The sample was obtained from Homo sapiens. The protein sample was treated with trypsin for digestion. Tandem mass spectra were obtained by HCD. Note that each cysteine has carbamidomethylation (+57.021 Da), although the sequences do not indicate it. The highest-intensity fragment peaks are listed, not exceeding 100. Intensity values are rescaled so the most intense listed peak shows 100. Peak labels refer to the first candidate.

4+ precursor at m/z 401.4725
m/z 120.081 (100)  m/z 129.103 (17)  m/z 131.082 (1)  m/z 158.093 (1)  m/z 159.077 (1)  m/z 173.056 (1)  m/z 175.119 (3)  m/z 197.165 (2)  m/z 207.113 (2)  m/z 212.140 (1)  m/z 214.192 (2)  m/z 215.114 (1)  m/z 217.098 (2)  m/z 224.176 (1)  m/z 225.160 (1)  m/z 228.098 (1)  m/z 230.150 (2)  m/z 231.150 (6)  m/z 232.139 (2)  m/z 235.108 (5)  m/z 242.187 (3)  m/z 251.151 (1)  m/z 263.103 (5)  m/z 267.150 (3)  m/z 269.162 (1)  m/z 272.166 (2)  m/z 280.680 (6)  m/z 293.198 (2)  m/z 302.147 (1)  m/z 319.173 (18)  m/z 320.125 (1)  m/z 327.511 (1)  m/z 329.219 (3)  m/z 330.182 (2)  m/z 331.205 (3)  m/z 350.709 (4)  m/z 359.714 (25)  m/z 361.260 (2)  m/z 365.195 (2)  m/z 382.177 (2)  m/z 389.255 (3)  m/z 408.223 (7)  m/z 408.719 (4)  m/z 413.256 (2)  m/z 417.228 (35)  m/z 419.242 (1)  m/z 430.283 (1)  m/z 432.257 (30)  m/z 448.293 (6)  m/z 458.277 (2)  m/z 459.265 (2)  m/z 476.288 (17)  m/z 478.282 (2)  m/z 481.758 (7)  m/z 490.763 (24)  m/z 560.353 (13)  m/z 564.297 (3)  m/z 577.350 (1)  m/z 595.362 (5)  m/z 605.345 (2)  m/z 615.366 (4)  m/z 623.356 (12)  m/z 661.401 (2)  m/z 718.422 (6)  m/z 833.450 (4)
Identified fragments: imm. F (120.081), internal GT-CO (131.082), y1-NH3 (158.093), internal GT (159.077), internal DG (173.056), y1 (175.119), internal SF-CO (207.113), internal TK-H2O (212.140), a2 (214.192), y2-NH3 (215.114), internal SF-H2O (217.098), b2-H2O (224.176), b2-NH3 (225.160), internal TK (230.150), y2 (232.139), internal SF (235.108), b2 (242.187), internal FD (263.103), y5-NH3(2+) (272.166), y5(2+) (280.680), y3-NH3 (302.147), y3 (319.173), internal FDG (320.125), y9(3+) (327.511), b3 (329.219), y6(2+) (331.205), y7-H2O(2+) (350.709), y7(2+) (359.714), internal SFF (382.177), y8-H2O(2+) (408.223), y8-NH3(2+) (408.719), y8(2+) (417.228), y4 (432.257), a4 (448.293), b4-H2O (458.277), b4-NH3 (459.265), b4 (476.288), y9-H2O(2+) (481.758), y9(2+) (490.763), y5 (560.353), y10(2+) (564.297), a5 (595.362), b5-H2O (605.345), b5 (623.356), y6 (661.401), y7 (718.422), y8 (833.450)
Candidates, best first:
  KLSFFFDGTKLSGR (very high, 99%)
PTMs: none | Chemical formula: C75H115N19O20 | Theoretical neutral mass: 1601.8566 Da | Mass error: +2.7 ppm | Explained intensity: 88% | Protein: NFATC2-interacting protein (NFATC2IP, Q8NCF5) | Position in protein: 388-401 | Precursor neutral mass: 1601.861 Da | Residues the ladder does not order: K1-L2